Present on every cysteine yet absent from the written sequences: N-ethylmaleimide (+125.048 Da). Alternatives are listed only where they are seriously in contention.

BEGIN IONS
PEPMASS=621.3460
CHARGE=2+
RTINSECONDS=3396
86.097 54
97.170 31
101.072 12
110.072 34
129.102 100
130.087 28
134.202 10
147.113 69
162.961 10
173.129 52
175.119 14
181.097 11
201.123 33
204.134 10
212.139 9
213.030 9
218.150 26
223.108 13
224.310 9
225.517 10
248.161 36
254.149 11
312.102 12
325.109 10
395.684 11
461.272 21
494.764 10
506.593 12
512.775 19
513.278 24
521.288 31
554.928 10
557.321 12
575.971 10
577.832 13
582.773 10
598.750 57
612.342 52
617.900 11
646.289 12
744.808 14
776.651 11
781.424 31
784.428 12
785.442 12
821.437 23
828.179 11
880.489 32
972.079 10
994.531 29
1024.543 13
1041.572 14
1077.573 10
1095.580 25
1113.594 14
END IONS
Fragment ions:
  129.10 y1-H2O
  147.11 y1
  86.10 imm. L/I
  612.34 precursor-H2O^2
  173.13 a2
  248.16 y2
  201.12 b2
  880.49 b8
  521.29 y9^2
  781.42 b7
  994.53 b9
  130.09 y1-NH3
  1095.58 b10
  513.28 y9-NH3^2 M+1
  461.27 y4
  512.78 y9-NH3^2
  1041.57 y9
  1024.54 y9-NH3
  577.83 y10^2
  1077.57 b10-H2O
Rank 1: SLPRPTEVNTK
Conf.: secure
Mods: none | Molecular formula: C53H92N16O18 | Monoisotopic mass: 1240.6776 Da | Share of listed intensity explained: 58% | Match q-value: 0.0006 | Protein's organism: Drosophila melanogaster

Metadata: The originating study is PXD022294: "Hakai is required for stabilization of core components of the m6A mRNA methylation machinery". Material from Drosophila melanogaster was analysed. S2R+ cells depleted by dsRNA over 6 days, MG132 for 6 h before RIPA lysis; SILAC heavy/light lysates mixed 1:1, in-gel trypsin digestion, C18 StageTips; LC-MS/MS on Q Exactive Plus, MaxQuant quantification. Experimental condition: strain: S2R+; material: cells; genotype: control knockdown (lacZ dsRNA). Proteolytic enzyme: trypsin. Fragmentation by HCD; spectra measured on Q Exactive Plus.